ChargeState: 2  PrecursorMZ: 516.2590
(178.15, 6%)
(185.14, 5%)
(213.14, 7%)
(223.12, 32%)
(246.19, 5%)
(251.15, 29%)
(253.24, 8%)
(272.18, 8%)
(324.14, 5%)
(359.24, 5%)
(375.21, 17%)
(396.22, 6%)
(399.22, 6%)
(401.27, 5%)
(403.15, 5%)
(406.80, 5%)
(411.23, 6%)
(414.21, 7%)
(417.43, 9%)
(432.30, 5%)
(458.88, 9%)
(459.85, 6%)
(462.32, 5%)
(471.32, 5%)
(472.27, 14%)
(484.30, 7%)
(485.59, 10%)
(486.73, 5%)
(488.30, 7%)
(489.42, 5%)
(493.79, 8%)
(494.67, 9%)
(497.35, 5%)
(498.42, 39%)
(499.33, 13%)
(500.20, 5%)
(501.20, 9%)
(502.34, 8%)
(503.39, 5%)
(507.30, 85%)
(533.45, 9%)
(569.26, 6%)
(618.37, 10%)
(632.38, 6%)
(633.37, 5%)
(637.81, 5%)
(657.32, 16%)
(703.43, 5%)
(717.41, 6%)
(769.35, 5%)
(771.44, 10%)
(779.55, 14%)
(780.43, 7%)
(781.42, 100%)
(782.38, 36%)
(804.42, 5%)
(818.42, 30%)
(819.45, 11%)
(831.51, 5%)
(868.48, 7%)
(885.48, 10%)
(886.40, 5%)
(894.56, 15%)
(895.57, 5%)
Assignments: 781.42 y7 | 507.30 prec-H2O(2+) | 782.38 y7 M+1 | 223.12 a2 | 251.15 b2 | 375.21 y3 | 657.32 b6 | 894.56 y8 | 472.27 y4-H2O | 885.48 b8 | 618.37 y6 | 414.21 b3 | 396.22 b3-H2O | 895.57 y8 M+1 | 886.40 b8 M+1
Possible peptides: {"HIYAGDLDK": "very strong"}
Monoisotopic mass: 1030.5084 Da
Precursor mass error: -4.8 ppm
Backbone bonds with an ion: 5 of 8
Protein's organism: Myxococcus xanthus
Measured neutral mass: 1030.503 Da

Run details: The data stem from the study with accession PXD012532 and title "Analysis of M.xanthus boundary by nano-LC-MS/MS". Organism: Myxococcus xanthus DK 1622. Recorded for this sample: strain: DK1622; material: colony cells from interaction zone; medium: CTT agar (1.5%); pairing: wild type with wild type (non-boundary); genotype: wild type. Digestion of the proteins employed trypsin. Fragmentation: CID; instrument: LTQ Orbitrap Velos. MS2 resolution: low (0.5 m/z tolerance).